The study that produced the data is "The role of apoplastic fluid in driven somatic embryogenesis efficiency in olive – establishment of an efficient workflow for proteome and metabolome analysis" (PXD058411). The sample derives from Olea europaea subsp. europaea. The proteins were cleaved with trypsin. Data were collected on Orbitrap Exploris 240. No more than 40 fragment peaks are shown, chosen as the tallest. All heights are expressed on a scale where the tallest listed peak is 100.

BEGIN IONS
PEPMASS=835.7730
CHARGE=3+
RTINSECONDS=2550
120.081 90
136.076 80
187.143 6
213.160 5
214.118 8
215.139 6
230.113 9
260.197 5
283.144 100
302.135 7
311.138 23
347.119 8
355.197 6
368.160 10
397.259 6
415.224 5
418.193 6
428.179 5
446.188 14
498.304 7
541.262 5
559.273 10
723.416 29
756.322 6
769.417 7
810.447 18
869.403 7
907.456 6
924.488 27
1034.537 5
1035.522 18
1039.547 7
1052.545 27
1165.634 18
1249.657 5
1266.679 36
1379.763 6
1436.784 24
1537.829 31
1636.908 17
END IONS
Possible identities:
  FYGSSDVIVTGITIQNSPQTHLK, probability 0.99
Chemical formula: C112H177N29O36
Calculated monoisotopic mass: 2504.2911 Da
Source protein: Polygalacturonase At1g48100 (OLEA9_A080943, A0A8S0RVA2)
Order not shown by the fragments: F1-Y2, S4-V7, P18-Q19, L22-K23
Fragment matches: 260.20 [y2] | 397.26 [y3] | 498.30 [y4] | 723.42 [y6] | 810.45 [y7] | 924.49 [y8] | 1052.55 [y9] | 1165.63 [y10] | 1266.68 [y11] | 1379.76 [y12] | 1436.78 [y13] | 1537.83 [y14] | 769.42 [y14^2] | 1636.91 [y15] | 311.14 [b2] | 368.16 [b3] | 756.32 [b7] | 869.40 [b8] | 907.46 [y8-17] | 1034.54 [y9-18] | 1035.52 [y9-17] | 1249.66 [y11-17] | 283.14 [a2] | 187.14 [int IT-28] | 213.16 [int VI] | 215.14 [int IT] | 230.11 [int QT] | 302.14 [int SDV] | 347.12 [int GSSD] | 120.08 [immonium F] | 136.08 [immonium Y]